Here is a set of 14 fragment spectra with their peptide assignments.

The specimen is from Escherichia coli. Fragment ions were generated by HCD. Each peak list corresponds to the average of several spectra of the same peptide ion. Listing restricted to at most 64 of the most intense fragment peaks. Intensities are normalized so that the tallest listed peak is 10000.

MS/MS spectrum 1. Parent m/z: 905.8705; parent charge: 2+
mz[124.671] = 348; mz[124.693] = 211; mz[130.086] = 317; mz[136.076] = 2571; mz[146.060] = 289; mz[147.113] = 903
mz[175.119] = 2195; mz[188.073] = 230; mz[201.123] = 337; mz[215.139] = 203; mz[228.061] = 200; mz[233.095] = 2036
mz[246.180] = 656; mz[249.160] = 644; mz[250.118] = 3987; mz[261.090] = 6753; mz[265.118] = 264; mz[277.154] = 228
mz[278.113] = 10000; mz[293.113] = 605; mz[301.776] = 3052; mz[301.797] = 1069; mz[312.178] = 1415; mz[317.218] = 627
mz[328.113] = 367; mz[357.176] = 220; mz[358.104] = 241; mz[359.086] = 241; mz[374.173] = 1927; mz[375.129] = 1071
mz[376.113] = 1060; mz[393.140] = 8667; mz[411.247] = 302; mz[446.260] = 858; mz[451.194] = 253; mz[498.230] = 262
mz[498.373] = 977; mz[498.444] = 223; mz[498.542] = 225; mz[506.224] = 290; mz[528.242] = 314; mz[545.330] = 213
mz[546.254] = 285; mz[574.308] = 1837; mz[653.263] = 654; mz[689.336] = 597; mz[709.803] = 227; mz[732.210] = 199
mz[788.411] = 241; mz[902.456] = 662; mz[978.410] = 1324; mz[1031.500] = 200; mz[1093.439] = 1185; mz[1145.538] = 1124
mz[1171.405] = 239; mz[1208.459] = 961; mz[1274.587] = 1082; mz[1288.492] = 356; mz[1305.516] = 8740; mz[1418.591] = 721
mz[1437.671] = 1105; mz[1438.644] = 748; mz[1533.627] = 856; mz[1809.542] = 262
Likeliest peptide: NYDLPDDC[Carbamidomethyl]EDYVHR (prob. 0.99)
Ions assigned: imm. Y (136.076), y1 (175.119), a2 (250.118), b2-NH3 (261.090), b2 (278.113), y2 (312.178), internal PDD (328.113), b3-H2O (375.129), b3-NH3 (376.113), b3 (393.140), y3 (411.247), b4 (506.224), y4 (574.308), y10++ (653.263), y5 (689.336), y11++ (709.803), internal PDDC[Carbamidomethyl]ED (732.210), y7 (978.410), y8 (1093.439), y9 (1208.459), y10-NH3 (1288.492), y10 (1305.516), y11 (1418.591), y12 (1533.627)

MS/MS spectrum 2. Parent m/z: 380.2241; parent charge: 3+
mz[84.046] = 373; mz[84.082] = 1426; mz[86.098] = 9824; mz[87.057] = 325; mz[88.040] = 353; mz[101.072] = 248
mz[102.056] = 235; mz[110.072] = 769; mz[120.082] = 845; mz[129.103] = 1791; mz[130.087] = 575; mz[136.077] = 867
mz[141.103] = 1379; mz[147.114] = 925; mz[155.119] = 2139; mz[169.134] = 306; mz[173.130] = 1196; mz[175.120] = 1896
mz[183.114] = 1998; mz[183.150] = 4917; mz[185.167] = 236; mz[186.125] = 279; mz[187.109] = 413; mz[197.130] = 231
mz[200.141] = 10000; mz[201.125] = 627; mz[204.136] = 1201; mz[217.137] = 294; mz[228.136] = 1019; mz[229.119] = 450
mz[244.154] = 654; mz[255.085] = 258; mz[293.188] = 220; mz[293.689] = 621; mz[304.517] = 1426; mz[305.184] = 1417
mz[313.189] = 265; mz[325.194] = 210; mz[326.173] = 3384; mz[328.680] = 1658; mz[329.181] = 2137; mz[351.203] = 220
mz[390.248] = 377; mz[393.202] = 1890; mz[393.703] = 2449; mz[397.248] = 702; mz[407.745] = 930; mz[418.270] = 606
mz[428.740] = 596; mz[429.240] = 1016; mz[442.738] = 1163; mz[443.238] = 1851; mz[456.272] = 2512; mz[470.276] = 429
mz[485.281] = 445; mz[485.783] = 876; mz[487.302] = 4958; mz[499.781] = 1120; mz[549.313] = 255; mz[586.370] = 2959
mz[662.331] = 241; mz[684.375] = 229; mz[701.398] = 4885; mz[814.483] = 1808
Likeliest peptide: NIPLDVPSKR (prob. 0.99)
Ions assigned: imm. K-NH3 (84.082), imm. L/I (86.098), a1 (87.057), imm. D (88.040), internal VP-CO (169.134), y1 (175.120), internal VP (197.130), a2 (200.141), internal LD-CO (201.125), b2 (228.136), internal LD (229.119), y4++ (244.154), y5++ (293.689), y8+++ (304.517), internal PSK (313.189), internal PLD (326.173), y6++ (351.203), y3 (390.248), y7++ (407.745), y8++ (456.272), y4-NH3 (470.276), y4 (487.302), y5 (586.370), y6-NH3 (684.375), y6 (701.398), y7 (814.483)

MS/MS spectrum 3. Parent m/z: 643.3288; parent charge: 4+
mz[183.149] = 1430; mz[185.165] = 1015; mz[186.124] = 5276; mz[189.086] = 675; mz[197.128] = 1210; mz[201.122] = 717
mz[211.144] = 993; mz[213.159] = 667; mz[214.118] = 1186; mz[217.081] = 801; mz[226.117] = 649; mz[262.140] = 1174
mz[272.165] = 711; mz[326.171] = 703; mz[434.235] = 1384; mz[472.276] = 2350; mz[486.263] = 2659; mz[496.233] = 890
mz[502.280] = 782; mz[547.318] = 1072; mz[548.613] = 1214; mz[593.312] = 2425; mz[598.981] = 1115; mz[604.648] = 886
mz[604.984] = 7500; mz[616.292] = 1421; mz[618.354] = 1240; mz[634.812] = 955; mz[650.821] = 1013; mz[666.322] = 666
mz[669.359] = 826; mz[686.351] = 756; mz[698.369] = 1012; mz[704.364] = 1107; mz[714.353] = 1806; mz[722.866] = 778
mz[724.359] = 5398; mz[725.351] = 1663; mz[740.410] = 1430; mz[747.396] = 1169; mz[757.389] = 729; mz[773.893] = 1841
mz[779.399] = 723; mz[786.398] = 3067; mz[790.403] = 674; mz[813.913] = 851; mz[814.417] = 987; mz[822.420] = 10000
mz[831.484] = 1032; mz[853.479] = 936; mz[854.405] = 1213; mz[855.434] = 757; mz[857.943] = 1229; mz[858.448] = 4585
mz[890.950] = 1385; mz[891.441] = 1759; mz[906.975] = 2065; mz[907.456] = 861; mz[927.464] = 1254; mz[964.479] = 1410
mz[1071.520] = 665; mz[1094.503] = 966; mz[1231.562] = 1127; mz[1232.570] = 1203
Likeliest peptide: NVSKDVFHPVFDVDQQGRPVMR (prob. 0.99)
Ions assigned: a2 (186.124), internal PV (197.128), b2 (214.118), y8++ (486.263), y4 (502.280), y14+++ (548.613), y10++ (593.312), y11++ (650.821), y6-NH3 (698.369), y12++ (724.359), y19+++ (757.389), y13++ (773.893), y20+++ (786.398), b7 (790.403), y14-NH3++ (813.913), y14-NH3++ isotope (814.417), y14++ (822.420), y15++ (890.950), y15++ isotope (891.441), b8 (927.464), y16++ (964.479), y18++ (1071.520)

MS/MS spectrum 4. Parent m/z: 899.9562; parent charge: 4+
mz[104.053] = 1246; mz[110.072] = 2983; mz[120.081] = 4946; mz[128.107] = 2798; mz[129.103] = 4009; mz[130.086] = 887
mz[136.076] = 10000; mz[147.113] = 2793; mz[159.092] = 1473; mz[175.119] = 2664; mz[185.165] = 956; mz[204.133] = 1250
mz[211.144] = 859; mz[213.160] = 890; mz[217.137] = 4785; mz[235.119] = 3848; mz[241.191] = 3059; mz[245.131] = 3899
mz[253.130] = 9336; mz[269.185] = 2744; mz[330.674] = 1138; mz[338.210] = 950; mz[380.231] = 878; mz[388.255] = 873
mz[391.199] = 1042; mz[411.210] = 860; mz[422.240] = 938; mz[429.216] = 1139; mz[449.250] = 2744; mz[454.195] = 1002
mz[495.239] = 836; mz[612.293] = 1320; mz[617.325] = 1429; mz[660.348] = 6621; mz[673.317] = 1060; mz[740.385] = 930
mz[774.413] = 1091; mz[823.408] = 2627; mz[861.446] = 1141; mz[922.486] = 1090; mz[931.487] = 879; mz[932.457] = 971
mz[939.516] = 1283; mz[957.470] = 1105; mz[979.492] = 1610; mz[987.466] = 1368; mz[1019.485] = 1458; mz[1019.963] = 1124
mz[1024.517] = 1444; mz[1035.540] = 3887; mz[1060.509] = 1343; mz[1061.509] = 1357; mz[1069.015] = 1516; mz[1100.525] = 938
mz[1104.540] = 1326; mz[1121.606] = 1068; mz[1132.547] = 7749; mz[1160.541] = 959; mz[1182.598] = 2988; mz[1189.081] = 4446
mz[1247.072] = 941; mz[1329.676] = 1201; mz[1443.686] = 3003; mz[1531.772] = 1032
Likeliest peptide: M[Oxidation]REIADSIGAYLFVDMAHVAGLVAAGVYPNPVPH (prob. 0.90)
Ions assigned: imm. M (104.053), imm. H (110.072), imm. F (120.081), imm. Y (136.076), internal LV-CO (185.165), internal LV (213.160), y2-H2O (235.119), y2 (253.130), y6++ (330.674), internal AGVY (391.199), y4 (449.250), b9++ (495.239), b11++ (612.293), b5 (617.325), y6 (660.348), y7 (823.408), y8 (922.486), b8 (932.457), y9 (979.492), b10 (1060.509), b10 isotope (1061.509), y11-NH3 (1104.540), y11 (1121.606), b21++ (1132.547), b22++ (1189.081), b26-NH3++ (1329.676)

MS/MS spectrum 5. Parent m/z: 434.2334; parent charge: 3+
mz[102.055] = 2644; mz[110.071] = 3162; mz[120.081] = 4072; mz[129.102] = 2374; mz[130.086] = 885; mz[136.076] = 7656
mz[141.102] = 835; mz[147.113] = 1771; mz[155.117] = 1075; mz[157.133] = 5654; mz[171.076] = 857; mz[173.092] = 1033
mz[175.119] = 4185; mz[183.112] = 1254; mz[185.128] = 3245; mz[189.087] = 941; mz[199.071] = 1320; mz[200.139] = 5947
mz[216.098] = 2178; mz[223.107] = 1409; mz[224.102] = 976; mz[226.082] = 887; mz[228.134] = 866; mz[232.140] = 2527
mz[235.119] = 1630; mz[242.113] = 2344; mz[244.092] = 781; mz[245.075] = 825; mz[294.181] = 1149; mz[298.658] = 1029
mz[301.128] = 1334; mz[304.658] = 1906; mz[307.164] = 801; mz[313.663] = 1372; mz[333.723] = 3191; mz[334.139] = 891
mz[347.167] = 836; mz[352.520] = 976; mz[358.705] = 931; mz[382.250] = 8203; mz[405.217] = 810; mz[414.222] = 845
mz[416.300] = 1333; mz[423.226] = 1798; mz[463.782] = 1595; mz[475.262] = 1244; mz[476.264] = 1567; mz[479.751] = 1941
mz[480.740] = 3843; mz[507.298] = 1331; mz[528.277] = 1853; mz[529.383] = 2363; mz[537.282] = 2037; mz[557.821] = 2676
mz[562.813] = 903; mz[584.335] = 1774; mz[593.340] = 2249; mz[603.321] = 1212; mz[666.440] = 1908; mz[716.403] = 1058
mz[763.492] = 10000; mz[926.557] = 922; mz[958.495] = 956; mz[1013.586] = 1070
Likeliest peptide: NILN[Deamidated]ELQKDGR (prob. 0.99)
Ions assigned: imm. E (102.055), y1 (175.119), a2 (200.139), b2 (228.134), y2 (232.140), y3 (347.167), y6++ (358.705), y7-H2O++ (414.222), y7++ (423.226), y4 (475.262), y8++ (480.740), y9-H2O++ (528.277), y9++ (537.282), y5 (603.321), y6 (716.403)

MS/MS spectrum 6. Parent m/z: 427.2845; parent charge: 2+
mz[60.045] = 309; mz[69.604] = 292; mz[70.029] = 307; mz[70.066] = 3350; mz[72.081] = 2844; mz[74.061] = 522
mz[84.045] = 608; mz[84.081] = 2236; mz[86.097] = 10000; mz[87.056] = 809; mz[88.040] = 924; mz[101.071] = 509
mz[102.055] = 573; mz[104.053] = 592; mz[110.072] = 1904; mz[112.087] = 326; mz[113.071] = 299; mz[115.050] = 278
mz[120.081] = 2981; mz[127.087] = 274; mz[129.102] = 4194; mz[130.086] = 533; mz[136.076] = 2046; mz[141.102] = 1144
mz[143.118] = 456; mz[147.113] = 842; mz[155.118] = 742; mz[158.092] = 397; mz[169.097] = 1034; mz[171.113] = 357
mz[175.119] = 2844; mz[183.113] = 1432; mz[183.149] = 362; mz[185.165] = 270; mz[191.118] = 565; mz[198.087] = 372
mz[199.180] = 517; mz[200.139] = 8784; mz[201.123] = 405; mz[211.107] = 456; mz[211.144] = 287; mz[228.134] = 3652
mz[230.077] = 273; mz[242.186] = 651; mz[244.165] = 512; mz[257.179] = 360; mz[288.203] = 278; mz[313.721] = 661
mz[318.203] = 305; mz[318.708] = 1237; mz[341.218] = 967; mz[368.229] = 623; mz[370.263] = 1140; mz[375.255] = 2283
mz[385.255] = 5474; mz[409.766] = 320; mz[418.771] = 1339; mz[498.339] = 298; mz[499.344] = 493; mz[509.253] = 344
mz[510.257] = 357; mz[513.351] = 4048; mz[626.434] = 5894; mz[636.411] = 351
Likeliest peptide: NLLKPLR (prob. 0.99)
Ions assigned: imm. P (70.066), imm. K-NH3 (84.081), imm. L/I (86.097), a1 (87.056), imm. R-NH3 (112.087), y1-NH3 (158.092), y1 (175.119), internal PL-CO (183.149), a2 (200.139), b2-NH3 (211.107), internal PL (211.144), b2 (228.134), internal LK (242.186), y4++ (257.179), y2 (288.203), y5++ (313.721), b3 (341.218), y3-NH3 (368.229), y6++ (370.263), y3 (385.255), precursor-NH3++ (418.771), y4 (513.351), y5 (626.434)

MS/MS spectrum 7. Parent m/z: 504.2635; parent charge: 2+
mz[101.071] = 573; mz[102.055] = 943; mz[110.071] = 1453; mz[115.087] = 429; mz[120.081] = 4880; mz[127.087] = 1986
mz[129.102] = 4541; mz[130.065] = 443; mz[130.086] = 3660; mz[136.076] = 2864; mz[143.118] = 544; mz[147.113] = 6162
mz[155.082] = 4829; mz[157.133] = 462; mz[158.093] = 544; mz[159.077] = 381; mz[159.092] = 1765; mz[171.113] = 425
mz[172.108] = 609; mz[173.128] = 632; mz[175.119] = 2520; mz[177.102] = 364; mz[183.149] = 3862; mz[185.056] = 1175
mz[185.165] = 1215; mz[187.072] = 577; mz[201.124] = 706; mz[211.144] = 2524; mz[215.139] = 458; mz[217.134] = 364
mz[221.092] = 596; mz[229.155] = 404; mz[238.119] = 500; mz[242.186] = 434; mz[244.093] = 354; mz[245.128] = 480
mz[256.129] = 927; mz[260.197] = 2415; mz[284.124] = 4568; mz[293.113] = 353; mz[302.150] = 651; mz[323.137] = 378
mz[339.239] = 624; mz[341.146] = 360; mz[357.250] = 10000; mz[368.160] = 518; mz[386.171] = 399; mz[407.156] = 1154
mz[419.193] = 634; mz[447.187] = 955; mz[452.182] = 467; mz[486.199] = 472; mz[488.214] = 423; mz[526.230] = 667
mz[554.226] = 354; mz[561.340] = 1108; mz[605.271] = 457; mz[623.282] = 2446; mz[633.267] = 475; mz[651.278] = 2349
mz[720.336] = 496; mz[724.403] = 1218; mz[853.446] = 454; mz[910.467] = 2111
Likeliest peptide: PGEYGFPLK (prob. 0.99)
Ions assigned: imm. E (102.055), imm. F (120.081), a2 (127.087), y1-H2O (129.102), y1-NH3 (130.086), imm. Y (136.076), y1 (147.113), b2 (155.082), internal GE-CO (159.077), internal PL-CO (183.149), internal GE (187.072), internal PL (211.144), internal FP-CO (217.134), internal YG (221.092), y2-H2O (242.186), internal FP (245.128), a3 (256.129), y2 (260.197), b3 (284.124), internal EY (293.113), internal GFP (302.150), y3-H2O (339.239), y3 (357.250), internal YGF (368.160), internal GEYG (407.156), a4 (419.193), b4 (447.187), b5-H2O (486.199), y5 (561.340), a6 (623.282), b6-H2O (633.267), b6 (651.278), y6 (724.403), y7 (853.446), y8 (910.467)

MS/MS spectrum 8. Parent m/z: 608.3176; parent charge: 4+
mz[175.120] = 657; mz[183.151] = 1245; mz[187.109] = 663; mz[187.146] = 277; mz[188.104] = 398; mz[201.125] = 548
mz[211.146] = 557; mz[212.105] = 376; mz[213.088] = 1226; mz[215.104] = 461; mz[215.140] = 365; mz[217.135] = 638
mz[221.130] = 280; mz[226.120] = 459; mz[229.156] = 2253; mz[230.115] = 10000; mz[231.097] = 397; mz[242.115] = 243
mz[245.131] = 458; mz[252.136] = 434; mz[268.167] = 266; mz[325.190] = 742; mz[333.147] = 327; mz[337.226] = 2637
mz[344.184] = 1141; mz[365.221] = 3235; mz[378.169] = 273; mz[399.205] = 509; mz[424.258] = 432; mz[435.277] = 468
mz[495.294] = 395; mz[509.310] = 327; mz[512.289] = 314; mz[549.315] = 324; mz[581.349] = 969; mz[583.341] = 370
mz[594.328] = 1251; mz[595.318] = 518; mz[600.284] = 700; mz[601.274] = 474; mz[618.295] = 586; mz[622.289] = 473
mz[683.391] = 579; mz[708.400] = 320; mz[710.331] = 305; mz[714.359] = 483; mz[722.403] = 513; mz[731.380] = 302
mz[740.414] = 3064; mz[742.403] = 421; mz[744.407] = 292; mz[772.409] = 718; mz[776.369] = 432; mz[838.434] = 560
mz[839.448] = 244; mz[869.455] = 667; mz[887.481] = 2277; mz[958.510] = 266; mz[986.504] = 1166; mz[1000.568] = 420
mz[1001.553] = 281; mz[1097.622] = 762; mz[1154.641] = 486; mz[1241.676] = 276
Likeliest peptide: NTGMTLLSSVGGASGPLFGTFFIR (prob. 0.90)
Ions assigned: y1 (175.120), a2 (188.104), internal SGP (242.115), internal GPL (268.167), y3 (435.277), y9++ (549.315), b6-H2O (600.284), b6-NH3 (601.274), b6 (618.295), y5 (683.391), b7-NH3 (714.359), y6-H2O (722.403), b7 (731.380), y6 (740.414), y7 (887.481), b10-H2O (986.504), y8 (1000.568), y9 (1097.622), y10 (1154.641), y11 (1241.676)

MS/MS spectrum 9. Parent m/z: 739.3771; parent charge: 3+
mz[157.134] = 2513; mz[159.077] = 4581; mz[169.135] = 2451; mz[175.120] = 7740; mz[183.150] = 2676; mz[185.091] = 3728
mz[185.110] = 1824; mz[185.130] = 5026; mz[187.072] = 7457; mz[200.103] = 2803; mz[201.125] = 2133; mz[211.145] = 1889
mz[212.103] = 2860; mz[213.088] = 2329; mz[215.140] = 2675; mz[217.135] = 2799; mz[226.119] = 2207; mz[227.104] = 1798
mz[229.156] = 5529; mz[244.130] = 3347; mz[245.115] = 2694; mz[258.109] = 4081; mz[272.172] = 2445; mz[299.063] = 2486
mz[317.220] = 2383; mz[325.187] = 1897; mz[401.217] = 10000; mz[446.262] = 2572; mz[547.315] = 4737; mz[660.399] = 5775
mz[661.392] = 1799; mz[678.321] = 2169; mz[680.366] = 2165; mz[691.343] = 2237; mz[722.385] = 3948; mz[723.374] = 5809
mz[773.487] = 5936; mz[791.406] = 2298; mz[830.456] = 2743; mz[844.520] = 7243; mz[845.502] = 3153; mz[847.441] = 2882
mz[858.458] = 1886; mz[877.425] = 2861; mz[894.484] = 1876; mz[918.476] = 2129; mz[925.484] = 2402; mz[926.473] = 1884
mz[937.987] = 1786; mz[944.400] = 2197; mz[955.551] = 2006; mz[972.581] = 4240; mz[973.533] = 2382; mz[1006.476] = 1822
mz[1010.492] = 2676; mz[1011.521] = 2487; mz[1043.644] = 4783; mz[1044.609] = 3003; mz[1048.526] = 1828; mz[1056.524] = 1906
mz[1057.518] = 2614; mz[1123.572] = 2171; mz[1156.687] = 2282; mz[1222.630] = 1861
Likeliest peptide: PGVNPLFEAMIEAGVQAGYPR (prob. 0.90)
Ions assigned: y1 (175.120), y2 (272.172), y6 (691.343), y8 (847.441), y9 (918.476), b9 (925.484), b9 isotope (926.473), b10 (1056.524)

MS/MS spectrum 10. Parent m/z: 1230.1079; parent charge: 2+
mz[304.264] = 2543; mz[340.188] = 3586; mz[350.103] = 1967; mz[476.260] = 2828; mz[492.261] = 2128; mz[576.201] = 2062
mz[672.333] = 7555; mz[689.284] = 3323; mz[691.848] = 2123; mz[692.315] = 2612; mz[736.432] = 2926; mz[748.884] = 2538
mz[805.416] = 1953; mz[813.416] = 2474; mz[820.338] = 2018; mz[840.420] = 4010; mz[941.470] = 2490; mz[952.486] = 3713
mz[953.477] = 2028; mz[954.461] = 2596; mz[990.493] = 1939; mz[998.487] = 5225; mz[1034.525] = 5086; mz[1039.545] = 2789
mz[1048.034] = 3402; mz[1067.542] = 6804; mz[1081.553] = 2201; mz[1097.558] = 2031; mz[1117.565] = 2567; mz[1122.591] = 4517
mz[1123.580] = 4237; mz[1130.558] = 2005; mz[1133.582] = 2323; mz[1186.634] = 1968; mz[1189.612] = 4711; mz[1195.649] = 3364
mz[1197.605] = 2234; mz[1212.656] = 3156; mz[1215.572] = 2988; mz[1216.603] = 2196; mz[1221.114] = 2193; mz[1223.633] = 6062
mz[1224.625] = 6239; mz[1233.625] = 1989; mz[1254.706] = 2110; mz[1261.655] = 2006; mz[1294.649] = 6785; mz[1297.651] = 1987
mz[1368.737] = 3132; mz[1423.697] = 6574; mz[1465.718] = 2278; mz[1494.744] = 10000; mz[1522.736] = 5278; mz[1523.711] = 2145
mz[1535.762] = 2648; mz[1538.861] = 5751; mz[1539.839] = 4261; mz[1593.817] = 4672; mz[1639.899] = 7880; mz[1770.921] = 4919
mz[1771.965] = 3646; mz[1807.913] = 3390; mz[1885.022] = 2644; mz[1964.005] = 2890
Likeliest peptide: M[Oxidation]SDPELMTGLNYELLFLESLK (prob. 0.90)
Ions assigned: internal PEL (340.188), b3 (350.103), b5 (576.201), b6 (689.284), y6 (736.432), b7 (820.338), precursor-H2O++ (1221.114), y10 (1254.706), y11 (1368.737), y13 (1538.861), y13 isotope (1539.839), y14 (1639.899), y15 (1770.921)

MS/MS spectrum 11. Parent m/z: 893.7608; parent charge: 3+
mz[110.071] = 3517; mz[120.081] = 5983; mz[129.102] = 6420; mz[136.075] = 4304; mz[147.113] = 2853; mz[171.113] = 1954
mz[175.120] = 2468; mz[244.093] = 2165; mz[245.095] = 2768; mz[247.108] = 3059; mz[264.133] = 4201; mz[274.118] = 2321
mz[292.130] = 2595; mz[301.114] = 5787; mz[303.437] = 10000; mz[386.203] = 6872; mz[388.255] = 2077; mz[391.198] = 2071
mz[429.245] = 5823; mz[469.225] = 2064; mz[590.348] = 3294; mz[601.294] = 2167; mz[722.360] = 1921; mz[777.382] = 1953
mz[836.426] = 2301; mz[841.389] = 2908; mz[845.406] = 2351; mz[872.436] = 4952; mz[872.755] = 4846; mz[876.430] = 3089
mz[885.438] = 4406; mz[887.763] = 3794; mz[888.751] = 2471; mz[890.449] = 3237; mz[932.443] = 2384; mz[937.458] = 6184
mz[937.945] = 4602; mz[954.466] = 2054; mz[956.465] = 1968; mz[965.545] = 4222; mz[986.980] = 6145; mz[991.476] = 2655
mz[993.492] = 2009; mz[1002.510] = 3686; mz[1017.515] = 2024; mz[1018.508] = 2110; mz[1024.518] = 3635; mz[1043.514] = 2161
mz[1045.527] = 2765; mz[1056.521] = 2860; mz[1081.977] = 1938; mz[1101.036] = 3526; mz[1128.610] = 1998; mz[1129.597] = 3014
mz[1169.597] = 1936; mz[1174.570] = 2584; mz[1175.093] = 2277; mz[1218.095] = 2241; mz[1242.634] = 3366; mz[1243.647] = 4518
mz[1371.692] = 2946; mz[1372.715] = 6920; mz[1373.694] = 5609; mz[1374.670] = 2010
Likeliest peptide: M[Oxidation]PSFDIVSEVDLQEARNAVDNASR (prob. 0.90)
Ions assigned: imm. F (120.081), y1 (175.120), b2 (245.095), internal DNA (301.114), y13++ (722.360), precursor-CH4SO+++ (872.436), y16-NH3++ (885.438), precursor-H2O+++ (887.763), y17++ (937.458), y17++ isotope (937.945), y18++ (986.980), y9 (1002.510), y19++ (1043.514), y10-NH3 (1056.521), y20++ (1101.036), y21++ (1174.570), y22++ (1218.095)

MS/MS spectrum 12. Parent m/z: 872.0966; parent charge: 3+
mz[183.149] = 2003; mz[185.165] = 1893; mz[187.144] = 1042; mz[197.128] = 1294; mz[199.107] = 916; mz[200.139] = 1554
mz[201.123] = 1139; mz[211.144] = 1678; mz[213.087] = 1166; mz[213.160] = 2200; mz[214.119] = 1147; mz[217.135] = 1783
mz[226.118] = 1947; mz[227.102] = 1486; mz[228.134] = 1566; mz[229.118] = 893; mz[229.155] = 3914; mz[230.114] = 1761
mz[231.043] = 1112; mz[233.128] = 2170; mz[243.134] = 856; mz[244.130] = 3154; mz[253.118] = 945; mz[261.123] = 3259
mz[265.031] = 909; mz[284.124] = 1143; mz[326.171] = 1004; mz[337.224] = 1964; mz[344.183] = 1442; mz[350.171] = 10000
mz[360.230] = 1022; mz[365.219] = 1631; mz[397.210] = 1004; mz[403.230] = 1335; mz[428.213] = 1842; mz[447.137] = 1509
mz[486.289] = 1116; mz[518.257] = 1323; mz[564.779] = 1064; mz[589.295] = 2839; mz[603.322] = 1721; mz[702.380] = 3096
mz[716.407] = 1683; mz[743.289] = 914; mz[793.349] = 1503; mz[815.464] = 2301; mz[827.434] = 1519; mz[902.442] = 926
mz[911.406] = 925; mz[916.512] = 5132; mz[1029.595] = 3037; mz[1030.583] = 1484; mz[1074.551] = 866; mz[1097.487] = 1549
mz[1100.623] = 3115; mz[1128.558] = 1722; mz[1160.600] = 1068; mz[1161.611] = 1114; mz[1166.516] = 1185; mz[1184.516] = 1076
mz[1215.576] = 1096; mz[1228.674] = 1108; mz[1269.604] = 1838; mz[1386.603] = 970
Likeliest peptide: NLMSEHAQWSMAQAITLLADVER (prob. 0.99)
Ions assigned: a2 (200.139), b2 (228.134), y3 (403.230), y4 (518.257), y5 (589.295), y6 (702.380), b14++ (793.349), y7 (815.464), b8 (911.406), y8 (916.512), y9 (1029.595), y9 isotope (1030.583), b9 (1097.487), y10 (1100.623), y20++ (1128.558), b10-H2O (1166.516), b10 (1184.516), b12 (1386.603)

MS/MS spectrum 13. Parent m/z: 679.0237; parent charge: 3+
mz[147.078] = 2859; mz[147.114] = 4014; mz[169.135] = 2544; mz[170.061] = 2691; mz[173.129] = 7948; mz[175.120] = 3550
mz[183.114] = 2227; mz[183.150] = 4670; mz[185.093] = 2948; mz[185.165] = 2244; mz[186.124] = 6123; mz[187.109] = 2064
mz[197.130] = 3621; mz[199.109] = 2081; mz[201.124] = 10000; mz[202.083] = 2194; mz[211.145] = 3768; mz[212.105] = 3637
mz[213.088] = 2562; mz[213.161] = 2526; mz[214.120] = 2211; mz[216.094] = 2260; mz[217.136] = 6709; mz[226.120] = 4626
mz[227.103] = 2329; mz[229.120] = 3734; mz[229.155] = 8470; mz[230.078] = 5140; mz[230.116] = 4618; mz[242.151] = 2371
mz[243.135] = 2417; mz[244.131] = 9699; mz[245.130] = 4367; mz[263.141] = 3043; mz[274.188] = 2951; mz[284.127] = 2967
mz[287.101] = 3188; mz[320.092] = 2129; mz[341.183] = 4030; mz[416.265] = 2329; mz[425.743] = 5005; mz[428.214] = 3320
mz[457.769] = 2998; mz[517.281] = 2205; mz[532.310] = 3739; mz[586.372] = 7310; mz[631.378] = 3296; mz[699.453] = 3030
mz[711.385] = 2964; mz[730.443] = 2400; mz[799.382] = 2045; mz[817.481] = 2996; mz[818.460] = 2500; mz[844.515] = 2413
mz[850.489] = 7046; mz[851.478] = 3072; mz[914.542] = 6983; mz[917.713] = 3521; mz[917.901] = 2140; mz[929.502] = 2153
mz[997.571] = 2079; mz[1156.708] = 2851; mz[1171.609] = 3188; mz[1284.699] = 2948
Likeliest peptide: NDGITLHLNGADDLGLIQR (prob. 0.99)
Ions assigned: y1 (175.120), a2 (202.083), b2 (230.078), b3 (287.101), y3 (416.265), y5 (586.372), y6 (699.453), y13++ (711.385), y15++ (818.460), y8 (929.502), y11 (1171.609), y12 (1284.699)

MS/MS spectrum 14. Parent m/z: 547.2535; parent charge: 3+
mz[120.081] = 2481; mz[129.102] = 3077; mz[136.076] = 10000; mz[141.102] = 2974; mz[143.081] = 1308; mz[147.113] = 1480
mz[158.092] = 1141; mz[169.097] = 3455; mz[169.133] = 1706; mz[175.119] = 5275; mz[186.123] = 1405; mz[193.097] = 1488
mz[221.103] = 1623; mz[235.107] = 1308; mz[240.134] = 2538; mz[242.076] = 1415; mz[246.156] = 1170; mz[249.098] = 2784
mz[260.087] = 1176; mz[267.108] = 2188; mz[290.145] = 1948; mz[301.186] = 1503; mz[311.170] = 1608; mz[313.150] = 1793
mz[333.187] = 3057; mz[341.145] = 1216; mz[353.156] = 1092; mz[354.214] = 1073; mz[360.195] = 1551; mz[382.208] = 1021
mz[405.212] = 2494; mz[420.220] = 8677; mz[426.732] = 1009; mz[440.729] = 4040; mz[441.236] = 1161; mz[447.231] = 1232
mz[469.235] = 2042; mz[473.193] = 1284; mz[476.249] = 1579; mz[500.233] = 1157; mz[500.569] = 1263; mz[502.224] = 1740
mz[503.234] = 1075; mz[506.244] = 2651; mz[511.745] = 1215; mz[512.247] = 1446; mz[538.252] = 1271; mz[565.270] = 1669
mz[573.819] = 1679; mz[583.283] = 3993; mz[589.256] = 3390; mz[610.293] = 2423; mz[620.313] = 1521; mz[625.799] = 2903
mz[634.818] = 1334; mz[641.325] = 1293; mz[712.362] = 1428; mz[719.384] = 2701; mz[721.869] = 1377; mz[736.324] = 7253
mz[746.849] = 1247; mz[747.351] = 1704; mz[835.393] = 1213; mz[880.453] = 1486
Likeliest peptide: NTHFQTVHGLDADGQ (prob. 0.90)
Ions assigned: imm. F (120.081), b3 (353.156), b4 (500.233), b9-NH3++ (503.234), b9++ (511.745), b9++ isotope (512.247), b11++ (625.799), b14++ (747.351)